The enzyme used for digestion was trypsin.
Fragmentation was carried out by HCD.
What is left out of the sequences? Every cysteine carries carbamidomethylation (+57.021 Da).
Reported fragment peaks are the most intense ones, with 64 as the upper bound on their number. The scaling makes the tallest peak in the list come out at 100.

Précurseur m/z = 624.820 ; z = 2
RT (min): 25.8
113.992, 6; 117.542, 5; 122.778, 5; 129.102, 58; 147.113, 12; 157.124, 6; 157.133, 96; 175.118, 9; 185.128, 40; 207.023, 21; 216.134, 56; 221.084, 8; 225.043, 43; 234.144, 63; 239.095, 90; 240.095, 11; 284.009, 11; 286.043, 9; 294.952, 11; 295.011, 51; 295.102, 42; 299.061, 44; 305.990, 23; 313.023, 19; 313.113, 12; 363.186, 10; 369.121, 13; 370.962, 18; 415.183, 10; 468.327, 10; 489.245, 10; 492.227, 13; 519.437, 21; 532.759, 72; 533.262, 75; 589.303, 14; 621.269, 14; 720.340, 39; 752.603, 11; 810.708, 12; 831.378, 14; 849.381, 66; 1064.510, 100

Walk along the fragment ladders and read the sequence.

In neutral form, the 2+ precursor at m/z 624.820 has a mass of 1247.625 Da.

y series | from C-terminus | start H2O + H+ (19.018):
y1 147.113: +128.095 = K
y2 234.144: +87.031 = S
y3 363.186: +129.042 = E
y4 492.227: +129.041 = E
y5 621.269: +129.042 = E
y6 720.340: +99.071 = V
y7 849.381: +129.041 = E
y9 1064.510: +215.129 = a gap, perhaps K + S
The whole peptide (MH+) lies 184.12 above the last y ion, matching a gap, perhaps A + L/I

The steps fix [184.12 Da][215.129 Da]EVEEESK, where a mass stands for residues that they leave open.

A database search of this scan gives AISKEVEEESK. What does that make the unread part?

- AI: calculated 184.121, observed 184.12
- SK: calculated 215.127, observed 215.129
Calculated mass 1247.625 Da; observed 1247.625 Da.

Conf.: confident, 99%
Fragment annotation: 129.102 (y(1)-H2O) | 147.113 (y(1)) | 157.133 (a(2)) | 185.128 (b(2)) | 216.134 (y(2)-H2O) | 234.144 (y(2)) | 363.186 (y(3)) | 489.245 (y(8)^2+) | 492.227 (y(4)) | 532.759 (y(9)^2+) | 533.262 (y(9)^2+ M+1) | 589.303 (y(10)^2+) | 621.269 (y(5)) | 720.340 (y(6)) | 831.378 (y(7)-H2O) | 849.381 (y(7)) | 1064.510 (y(9))